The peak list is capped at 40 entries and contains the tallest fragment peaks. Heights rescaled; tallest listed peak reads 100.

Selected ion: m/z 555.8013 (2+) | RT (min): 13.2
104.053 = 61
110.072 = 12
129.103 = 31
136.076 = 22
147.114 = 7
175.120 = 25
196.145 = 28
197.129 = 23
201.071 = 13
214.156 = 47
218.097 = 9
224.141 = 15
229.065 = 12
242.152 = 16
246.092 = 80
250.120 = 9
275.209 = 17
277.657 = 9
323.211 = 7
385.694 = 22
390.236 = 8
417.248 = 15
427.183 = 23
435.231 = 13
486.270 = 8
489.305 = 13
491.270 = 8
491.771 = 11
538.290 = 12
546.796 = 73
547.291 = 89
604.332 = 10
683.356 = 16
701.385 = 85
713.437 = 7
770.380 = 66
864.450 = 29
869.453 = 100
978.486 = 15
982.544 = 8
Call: QIVSEHLER
Confidence in the match: confident
Chemical formula: C47H79N15O16; Mass error: +4.6 ppm; Explained intensity: 51%; Bond coverage: 7 of 8; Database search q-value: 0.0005; Source protein: Ribbon-helix-helix protein, copG family (SAMN02745219_02162, A0A1M6I021); Position in protein: 33-41; Stretches of unproven order: L7-E8
Identified fragments: {"110.072": "imm. H", "175.120": "y1", "214.156": "a2", "224.141": "b2-18", "242.152": "b2", "277.657": "y4^2+", "323.211": "b3-18", "385.694": "y6^2+", "417.248": "y3", "435.231": "y7^2+", "491.771": "y8^2+", "546.796": "p-18^2+", "547.291": "p-17^2+", "683.356": "y5", "770.380": "y6", "869.453": "y7", "982.544": "y8"}

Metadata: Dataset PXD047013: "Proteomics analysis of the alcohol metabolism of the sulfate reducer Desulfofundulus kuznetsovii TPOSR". The material is from Desulfofundulus sp. TPOSR. Sample conditions: strain: TPOSR (DSM 110707); genome: GCF_011393055.1; material: cells; treatment: lactate (20 mM) as electron donor; time: mid-exponential phase. The protease used was trypsin. Instrument: Orbitrap Exploris 480 (fragmentation by HCD).